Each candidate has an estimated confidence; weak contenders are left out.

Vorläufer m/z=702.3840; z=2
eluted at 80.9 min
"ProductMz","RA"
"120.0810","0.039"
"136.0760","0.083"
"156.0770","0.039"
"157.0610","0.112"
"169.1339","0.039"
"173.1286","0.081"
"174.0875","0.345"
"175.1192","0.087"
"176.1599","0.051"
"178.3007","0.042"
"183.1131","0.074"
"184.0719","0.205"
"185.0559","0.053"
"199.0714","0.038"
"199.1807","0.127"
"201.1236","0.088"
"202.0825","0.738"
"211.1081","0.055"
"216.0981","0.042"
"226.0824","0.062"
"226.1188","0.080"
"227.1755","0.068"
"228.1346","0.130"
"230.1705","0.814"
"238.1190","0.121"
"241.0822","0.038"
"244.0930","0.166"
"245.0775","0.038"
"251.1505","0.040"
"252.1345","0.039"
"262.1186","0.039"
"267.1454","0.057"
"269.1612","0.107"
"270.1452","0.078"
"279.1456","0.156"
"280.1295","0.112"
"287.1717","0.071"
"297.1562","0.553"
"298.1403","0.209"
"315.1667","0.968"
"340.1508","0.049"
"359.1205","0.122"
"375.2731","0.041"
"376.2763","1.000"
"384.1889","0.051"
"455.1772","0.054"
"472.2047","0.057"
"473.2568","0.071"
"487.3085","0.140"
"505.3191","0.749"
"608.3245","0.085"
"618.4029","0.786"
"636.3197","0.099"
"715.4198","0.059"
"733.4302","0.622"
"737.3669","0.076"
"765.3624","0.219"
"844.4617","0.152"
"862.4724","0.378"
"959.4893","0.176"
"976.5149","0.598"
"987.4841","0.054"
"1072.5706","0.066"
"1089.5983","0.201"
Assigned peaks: y1 376.2763, b3 315.1667, intact tag 230.1705, y3 618.4029, y2 505.3191, b2 202.0825, y4 733.4302, y6 976.5149, b3-H2O 297.1562, y5 862.4724, a2 174.0875, b3-NH3 298.1403, b2-H2O 184.0719, y7 1089.5983, y6-NH3 959.4893, internal-NE 244.0930, y5-H2O 844.4617, y2-H2O 487.3085, internal-LN 228.1346, internal-LL-CO 199.1807, internal-NED 359.1205, internal-SL 201.1236, internal-SL-CO 173.1286, internal-SL-H2O 183.1131, a3 287.1717, internal-LL 227.1755, y7-NH3 1072.5706, internal-NE-H2O 226.0824, y4-H2O 715.4198, internal-LNED 472.2047, b2-NH3 185.0559, internal-NE-CO 216.0981, internal-ED 245.0775
Best match: NSLLNEDLEK(+229.16)
Posterior probability: 0.99
PTMs: a TMT 6/10/11-plex tag on K10 | Mass error: +2.0 ppm | Backbone bonds with an ion: 8 of 9 | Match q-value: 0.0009 | Protein's organism: Mus musculus | Order taken from the database: N1-S2

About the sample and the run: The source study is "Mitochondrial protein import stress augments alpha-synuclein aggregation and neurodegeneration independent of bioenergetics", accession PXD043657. Species: Mus musculus. Experimental condition: material: spinal cord, Triton X-100 insoluble fraction; extract: 0.5% Triton X-100 insoluble fraction. Digestion protease: trypsin. Acquired on Orbitrap Fusion Lumos.